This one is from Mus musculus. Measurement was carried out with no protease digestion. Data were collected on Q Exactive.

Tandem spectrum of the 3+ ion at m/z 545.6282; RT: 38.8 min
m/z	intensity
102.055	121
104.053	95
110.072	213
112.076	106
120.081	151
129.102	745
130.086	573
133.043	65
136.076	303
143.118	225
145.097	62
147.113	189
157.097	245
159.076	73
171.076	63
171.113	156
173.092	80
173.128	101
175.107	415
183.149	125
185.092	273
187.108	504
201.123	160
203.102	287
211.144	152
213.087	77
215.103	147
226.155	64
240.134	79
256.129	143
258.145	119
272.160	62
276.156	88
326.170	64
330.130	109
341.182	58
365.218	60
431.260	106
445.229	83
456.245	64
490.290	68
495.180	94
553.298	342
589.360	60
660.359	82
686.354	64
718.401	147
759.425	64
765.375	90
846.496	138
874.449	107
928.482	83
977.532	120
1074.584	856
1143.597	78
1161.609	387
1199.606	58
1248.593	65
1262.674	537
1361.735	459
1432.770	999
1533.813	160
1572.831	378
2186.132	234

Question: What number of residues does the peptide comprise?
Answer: 15 residues in total.

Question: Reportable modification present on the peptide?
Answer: No.

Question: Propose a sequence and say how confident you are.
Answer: TTAVTSPMKEVTLEK - 99%

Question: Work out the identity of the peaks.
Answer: 1432.770 = y13 | 1074.584 = y9 | 129.102 = y1-H2O | 130.086 = y1-NH3 | 1262.674 = y11 | 1361.735 = y12 | 175.107 = a2 | 1161.609 = y10 | 203.102 = b2 | 185.092 = b2-H2O | 143.118 = int AV-CO | 147.113 = y1 | 201.123 = int VT | 1533.813 = y14 | 171.113 = int AV | 718.401 = y6 | 256.129 = b3-H2O | 846.496 = y7 | 102.055 = Imm-E | 977.532 = y8 | 258.145 = y2-H2O | 173.128 = int VT-CO | 104.053 = Imm-M | 276.156 = y2 | 173.092 = int TA | 1143.597 = y10-H2O | 490.290 = y4 | 686.354 = int PMKEVT | 456.245 = b5-H2O | 272.160 = int TAV | 145.097 = int TA-CO | 589.360 = y5

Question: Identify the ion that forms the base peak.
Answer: Assignment for m/z 1432.770: y13, i.e. the last 13 residues (AVTSPMKEVTLEK), charge 1+.

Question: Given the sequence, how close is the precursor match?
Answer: The calculated m/z equals 545.6272; accordingly, the error equals +1.9 ppm.